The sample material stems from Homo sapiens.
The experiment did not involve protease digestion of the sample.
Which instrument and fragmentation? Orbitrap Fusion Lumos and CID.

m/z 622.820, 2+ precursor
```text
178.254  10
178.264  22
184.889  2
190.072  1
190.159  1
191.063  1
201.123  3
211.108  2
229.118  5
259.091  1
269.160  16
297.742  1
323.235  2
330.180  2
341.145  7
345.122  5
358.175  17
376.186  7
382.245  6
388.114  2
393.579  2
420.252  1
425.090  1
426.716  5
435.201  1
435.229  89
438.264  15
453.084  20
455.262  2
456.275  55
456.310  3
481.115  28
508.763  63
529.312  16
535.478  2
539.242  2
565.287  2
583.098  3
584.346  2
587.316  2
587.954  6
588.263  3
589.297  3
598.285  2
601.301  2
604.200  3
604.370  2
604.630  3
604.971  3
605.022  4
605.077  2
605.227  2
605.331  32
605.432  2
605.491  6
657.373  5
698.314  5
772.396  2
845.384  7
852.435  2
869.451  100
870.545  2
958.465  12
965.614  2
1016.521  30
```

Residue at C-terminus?
L/I, that is, leucine or isoleucine.

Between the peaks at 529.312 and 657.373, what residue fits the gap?
Between the peaks lies a gap of 128.061, matching glutamine (Q), for which the residue mass is 128.059.

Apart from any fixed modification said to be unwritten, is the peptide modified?
None to report.

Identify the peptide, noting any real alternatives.
1. EVFPDQFIHL | 99%

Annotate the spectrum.
  201.123 a2
  211.108 b2-18
  229.118 b2
  269.160 y2
  341.145 int. PDQ
  358.175 b3-18
  376.186 b3
  382.245 y3
  426.716 y7-17^2
  435.229 y7^2
  508.763 y8^2
  529.312 y4
  588.263 b5
  601.301 int. PDQFI
  657.373 y5
  698.314 b6-18
  772.396 y6
  845.384 b7-18
  869.451 y7
  958.465 b8-18
  1016.521 y8